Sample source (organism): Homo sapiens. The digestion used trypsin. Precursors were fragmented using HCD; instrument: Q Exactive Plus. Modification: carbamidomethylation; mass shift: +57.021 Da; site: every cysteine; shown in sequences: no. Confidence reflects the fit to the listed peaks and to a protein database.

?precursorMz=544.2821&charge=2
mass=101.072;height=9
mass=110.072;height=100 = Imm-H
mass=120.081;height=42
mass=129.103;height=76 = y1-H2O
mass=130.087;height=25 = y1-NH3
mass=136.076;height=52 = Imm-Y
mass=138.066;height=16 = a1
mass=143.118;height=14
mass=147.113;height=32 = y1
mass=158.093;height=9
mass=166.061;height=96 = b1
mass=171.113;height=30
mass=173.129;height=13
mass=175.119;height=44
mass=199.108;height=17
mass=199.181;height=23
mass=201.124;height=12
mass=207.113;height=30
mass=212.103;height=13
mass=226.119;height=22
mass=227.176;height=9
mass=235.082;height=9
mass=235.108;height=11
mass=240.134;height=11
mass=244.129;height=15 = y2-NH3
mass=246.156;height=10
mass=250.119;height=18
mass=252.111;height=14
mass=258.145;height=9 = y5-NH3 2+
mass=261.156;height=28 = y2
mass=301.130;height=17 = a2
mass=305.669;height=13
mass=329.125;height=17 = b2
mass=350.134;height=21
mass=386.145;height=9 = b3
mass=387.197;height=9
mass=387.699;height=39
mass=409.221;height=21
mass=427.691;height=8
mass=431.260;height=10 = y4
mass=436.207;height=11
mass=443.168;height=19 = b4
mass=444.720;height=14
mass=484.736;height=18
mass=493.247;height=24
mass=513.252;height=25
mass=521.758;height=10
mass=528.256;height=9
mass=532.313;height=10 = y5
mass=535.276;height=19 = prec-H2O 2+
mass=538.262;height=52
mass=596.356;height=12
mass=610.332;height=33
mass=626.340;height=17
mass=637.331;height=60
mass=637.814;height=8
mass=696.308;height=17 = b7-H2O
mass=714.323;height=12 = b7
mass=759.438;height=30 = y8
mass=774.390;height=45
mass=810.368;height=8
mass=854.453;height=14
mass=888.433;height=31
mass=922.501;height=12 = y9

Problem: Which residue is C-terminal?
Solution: K, lysine.

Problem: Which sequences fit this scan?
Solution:
  (+27.99)-HYGGLTGLNK	90%

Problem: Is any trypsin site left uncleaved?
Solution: None.

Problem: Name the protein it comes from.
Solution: Phosphoglycerate mutase 2 (PGAM2, P15259), residues 91 to 100 (other genes whose proteins hold it: 2).